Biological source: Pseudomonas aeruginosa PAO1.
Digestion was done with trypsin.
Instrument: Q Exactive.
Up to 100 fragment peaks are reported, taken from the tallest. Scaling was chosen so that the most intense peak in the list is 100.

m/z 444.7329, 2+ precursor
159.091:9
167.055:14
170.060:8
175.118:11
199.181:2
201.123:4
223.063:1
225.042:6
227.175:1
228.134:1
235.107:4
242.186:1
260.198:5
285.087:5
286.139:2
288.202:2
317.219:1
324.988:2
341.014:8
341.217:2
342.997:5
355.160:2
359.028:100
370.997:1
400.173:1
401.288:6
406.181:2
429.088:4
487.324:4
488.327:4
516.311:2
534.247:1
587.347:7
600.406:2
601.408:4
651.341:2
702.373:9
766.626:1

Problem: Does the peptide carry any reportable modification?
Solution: No modifications to list.

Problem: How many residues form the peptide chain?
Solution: Residues: 7.

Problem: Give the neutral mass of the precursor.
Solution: 887.451 Da, calculated as (m/z − 1.00728) × 2.

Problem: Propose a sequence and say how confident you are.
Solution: WDADLIR, confident

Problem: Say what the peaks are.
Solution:
| m/z | ion |
|---|---|
| 175.12 | y1 +R |
| 288.20 | y2 +I |
| 401.29 | y3 +L |
| 516.31 | y4 +D |
| 587.35 | y5 +A |
| 702.37 | y6 +D |
| 159.09 | Imm-W |

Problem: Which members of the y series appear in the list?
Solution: y1, y2, y3, y4, y5 and y6.

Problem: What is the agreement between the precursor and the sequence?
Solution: theoretical_mz=444.7323; error=+1.3 ppm.

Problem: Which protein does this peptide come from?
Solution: Oxygen-independent coproporphyrinogen III oxidase (hemN, P77915), residues 7 to 13.

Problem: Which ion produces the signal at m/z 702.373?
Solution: Ion: y6. m/z: 702.373. Corresponds to the last 6 residues (DADLIR), charge 1+.